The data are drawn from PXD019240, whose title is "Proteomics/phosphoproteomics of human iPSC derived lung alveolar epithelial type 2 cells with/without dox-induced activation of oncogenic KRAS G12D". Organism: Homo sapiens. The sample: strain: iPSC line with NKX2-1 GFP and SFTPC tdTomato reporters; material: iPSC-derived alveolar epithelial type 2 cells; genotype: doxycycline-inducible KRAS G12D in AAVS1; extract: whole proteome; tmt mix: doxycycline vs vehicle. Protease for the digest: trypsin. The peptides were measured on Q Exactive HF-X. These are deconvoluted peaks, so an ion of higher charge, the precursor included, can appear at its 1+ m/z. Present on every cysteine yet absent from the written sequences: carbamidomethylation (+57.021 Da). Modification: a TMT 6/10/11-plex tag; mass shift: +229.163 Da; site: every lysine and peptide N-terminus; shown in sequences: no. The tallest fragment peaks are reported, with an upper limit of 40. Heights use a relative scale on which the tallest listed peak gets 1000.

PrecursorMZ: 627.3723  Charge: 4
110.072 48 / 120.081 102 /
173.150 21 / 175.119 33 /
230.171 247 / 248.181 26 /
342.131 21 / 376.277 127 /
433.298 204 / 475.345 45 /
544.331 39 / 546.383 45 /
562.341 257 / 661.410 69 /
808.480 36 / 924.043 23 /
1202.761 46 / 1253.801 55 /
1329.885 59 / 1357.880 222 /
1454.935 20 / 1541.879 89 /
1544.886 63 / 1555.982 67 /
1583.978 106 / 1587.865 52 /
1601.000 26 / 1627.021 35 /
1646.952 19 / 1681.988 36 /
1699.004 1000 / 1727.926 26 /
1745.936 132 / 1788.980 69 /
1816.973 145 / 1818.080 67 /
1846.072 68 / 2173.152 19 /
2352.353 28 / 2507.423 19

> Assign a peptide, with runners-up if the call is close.
IKEKGNPEDFVEGK, 99%

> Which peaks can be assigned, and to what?
376.28 -> y1+, 433.30 -> y2+, 562.34 -> y3+, 661.41 -> y4+, 808.48 -> y5+, 1357.88 -> b6+, 1454.94 -> b7+, 1583.98 -> b8+, 1699.00 -> b9+, 1846.07 -> b10+, 544.33 -> y3-H2O+, 1681.99 -> b9-NH3+, 1329.89 -> a6+, 1555.98 -> a8+, 1818.08 -> a10+, 342.13 -> internal PED, 120.08 -> F immonium, 230.17 -> cleaved tag

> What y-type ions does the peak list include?
y1, y2, y3, y4 and y5.

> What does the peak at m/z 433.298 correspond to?
Peak at m/z 433.298, assigned y2+: the last 2 residues (GK), charge 1+.

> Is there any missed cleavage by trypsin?
2 missed: after K2 and K4.

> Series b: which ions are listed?
b6, b7, b8, b9 and b10.